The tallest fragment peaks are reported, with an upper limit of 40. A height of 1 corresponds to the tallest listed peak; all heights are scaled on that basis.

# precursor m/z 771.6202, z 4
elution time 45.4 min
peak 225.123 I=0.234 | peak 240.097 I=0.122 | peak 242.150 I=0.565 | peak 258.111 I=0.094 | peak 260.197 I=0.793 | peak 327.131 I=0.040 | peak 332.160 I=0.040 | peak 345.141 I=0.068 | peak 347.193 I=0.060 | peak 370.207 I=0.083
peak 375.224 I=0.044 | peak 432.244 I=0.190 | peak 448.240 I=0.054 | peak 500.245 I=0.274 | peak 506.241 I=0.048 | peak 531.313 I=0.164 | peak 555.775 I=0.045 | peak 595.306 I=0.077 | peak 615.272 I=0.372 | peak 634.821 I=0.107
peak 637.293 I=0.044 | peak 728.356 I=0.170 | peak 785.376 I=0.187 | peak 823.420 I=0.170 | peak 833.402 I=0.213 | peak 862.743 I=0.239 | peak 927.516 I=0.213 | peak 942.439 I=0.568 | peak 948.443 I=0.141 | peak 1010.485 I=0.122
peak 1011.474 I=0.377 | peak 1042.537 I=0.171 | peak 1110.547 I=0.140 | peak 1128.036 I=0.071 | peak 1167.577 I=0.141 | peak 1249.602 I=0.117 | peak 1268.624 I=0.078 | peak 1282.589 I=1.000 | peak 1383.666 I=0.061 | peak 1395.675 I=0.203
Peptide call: LQQESPFSFHGNKAEDTSEKVEFTAEK
Match confidence: good, 90%
Elemental formula: C135H203N35O48 | Calculated monoisotopic mass: 3082.4520 Da | Mass error: -0.1 ppm | Share of listed intensity explained: 31% | Bonds covered: 11 of 26 | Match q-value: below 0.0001 | Observed mass: 3082.452 Da | Stretches of unproven order: L1-Q2, E4-S5, P6-F9, H10-E15, S18-K20, V21-E22, A25-K27
Peaks accounted for:
225.12,b2-NH3
242.15,b2
327.13,internal-QES-H2O
332.16,internal-SPF
345.14,internal-QES
347.19,y3
370.21,b3
448.24,y4
595.31,y5
634.82,y11 2+
823.42,y7
833.40,y22 3+
1010.49,y18 2+
1167.58,y10
1249.60,y22 2+
1268.62,y11
1383.67,y12
1395.68,b25-H2O 2+
Apparently also in the isolation window: REVDDLGPEVGDIK, 2+, precursor 771.39. Ions: y2 260.20, y3 375.22, y4 432.24, b4 500.25, y5 531.31, b5 615.27, b6 728.36, b7 785.38, y9 927.52, b9 1011.47, y10 1042.54, b10 1110.55, b12 1282.59

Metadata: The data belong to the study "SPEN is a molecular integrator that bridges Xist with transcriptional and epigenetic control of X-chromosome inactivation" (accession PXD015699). Derived from Mus musculus. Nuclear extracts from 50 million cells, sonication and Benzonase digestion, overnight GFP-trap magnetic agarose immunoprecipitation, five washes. Experimental condition: material: nuclear extract; extract: GFP-trap immunoprecipitate. The peptides come from proteins digested with trypsin. MS instrument: Q Exactive HF-X | fragmentation: HCD.